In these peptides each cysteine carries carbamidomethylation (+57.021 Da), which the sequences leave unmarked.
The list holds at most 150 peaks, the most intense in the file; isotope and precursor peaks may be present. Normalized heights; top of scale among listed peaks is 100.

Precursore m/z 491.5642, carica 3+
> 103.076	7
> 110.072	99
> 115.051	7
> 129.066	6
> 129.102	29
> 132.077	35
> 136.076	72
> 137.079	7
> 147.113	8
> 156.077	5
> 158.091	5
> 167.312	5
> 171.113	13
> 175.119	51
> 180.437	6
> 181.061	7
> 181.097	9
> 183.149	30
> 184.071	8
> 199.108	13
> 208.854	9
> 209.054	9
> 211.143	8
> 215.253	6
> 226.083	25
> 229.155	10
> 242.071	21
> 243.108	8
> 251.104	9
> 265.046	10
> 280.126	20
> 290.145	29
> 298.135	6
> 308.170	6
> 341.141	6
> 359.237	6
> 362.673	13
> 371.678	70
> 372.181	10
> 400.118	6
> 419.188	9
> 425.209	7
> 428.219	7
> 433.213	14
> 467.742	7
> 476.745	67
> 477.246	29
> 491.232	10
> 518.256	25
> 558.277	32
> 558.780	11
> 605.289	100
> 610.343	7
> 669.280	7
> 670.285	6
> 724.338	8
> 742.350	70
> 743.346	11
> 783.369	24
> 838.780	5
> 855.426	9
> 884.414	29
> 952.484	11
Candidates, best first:
- NQDYPIHSVEDR (99%)
Mods: none
Theoretical neutral mass: 1471.6692 Da
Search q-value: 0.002
Source protein: Glycine amidinotransferase, mitochondrial (GATM, P50440)
Location: 224-235
Measured neutral mass: 1471.671 Da
Peptide ends: one end was not made by the enzyme
Residues whose order the peaks leave open: N1-Q2
Peaks accounted for: Imm-H (110.072), Imm-Y (136.076), Imm-Y 13C (137.079), y1-NH3 (158.091), y1 (175.119), internal PI-CO (183.149), internal PI (211.143), b2-NH3 (226.083), b2 (243.108), y2 (290.145), y6-H2O^2+ (362.673), y6^2+ (371.678), y6^2+ 13C (372.181), y3 (419.188), y7^2+ (428.219), y8-H2O^2+ (467.742), y8^2+ (476.745), y8^2+ 13C (477.246), y4 (518.256), y9^2+ (558.277), y9^2+ 13C (558.780), y5 (605.289), y6-H2O (724.338), y6 (742.350), y7 (855.426), y8 (952.484)

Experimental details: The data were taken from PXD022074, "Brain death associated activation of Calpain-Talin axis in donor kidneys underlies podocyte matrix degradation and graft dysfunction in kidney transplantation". Sample origin: Homo sapiens. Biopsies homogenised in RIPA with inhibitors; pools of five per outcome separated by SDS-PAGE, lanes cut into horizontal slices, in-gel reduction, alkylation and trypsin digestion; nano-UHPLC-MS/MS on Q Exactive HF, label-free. Conditions of this sample: run type: fraction series; material: kidney cortex biopsy, pooled; fraction: gel slice 20. Enzymatic digestion was performed using trypsin. Data were collected on Q Exactive HF.